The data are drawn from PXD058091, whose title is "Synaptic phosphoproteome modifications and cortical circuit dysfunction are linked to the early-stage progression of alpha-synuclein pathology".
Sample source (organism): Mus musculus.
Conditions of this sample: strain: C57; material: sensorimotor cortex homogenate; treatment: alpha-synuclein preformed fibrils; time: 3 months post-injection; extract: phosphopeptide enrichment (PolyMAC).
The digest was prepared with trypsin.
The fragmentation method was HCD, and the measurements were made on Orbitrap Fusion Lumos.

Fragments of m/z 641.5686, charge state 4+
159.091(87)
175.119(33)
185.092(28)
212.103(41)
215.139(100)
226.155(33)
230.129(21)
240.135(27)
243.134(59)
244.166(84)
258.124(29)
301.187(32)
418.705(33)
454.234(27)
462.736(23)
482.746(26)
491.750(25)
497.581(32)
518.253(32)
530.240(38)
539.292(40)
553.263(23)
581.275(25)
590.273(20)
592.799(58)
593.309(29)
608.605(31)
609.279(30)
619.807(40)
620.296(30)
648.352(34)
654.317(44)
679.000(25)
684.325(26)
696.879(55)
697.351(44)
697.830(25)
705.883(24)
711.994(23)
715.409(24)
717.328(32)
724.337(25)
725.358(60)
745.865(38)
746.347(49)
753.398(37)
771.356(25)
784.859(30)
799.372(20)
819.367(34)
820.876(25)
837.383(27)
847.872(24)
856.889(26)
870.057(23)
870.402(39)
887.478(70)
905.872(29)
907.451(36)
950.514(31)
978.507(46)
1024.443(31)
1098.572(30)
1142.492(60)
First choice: REHANIDAQSGSQAPNPSTTISPGK
Est. probability: 90%
Other candidates: none in contention
Theoretical neutral mass: 2562.2423 Da; Error: +1.2 ppm; Explained intensity: 17%; Protein match: NAD-dependent protein deacetylase sirtuin-2 (Sirt2, Q8VDQ8); Location: 347-371; Organism: Mus musculus
Peaks accounted for:
y3	301.187
y9	887.478
y11	1098.572
b7^2+	418.705
b8	907.451
b9^2+	518.253
b11^2+	590.273
b13^2+	697.830
b7-NH3	819.367
b10-NH3^2+	553.263
b11-H2O^2+	581.275
b14-H2O^2+	724.337